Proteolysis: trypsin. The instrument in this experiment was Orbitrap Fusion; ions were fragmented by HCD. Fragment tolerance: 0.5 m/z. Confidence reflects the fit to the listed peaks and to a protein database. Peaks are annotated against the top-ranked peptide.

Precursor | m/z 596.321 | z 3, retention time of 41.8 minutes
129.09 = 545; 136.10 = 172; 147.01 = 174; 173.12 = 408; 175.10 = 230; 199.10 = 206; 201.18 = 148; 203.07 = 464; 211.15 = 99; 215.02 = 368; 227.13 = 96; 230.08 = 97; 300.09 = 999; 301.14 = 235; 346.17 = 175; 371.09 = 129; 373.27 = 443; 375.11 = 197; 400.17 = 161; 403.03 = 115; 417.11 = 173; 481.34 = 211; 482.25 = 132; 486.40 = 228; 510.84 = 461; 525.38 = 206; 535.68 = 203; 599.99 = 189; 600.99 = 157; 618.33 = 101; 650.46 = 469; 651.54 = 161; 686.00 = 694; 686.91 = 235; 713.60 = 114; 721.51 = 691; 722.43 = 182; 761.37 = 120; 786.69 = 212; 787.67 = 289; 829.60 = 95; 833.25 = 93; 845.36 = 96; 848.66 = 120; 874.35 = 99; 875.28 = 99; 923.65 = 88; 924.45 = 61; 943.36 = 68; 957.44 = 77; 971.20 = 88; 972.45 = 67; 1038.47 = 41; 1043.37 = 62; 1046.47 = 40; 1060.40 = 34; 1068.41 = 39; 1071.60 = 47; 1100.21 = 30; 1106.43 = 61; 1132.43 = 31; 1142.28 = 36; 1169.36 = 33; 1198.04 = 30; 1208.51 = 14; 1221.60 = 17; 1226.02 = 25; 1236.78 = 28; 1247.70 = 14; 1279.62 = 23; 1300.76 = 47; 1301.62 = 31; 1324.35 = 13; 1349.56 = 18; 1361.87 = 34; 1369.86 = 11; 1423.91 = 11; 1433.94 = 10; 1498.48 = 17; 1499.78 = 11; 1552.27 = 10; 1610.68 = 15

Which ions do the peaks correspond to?
mz,ion
175.10,y1
215.02,b2
346.17,b3
373.27,y6^2
375.11,y3
417.11,b4
481.34,y13^3
486.40,y8^2
535.68,y9^2
599.99,y10^2
650.46,y11^2
686.00,y12^2
721.51,y13^2
786.69,y14^2
874.35,y7
1279.62,b12-H2O

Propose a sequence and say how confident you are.
[Acetyl]-ATMAATKVPEVRDVTR (0.99)

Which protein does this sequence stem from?
RuvB-like 2 (ruvbl2, Q9DE27), residues 2 to 17; it is shared, with other genes numbering 2.

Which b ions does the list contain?
b2, b3 and b4.

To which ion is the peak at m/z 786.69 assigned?
Peak m/z 786.69 -> y14^2: the last 14 residues (MAATKVPEVRDVTR), charge 2+.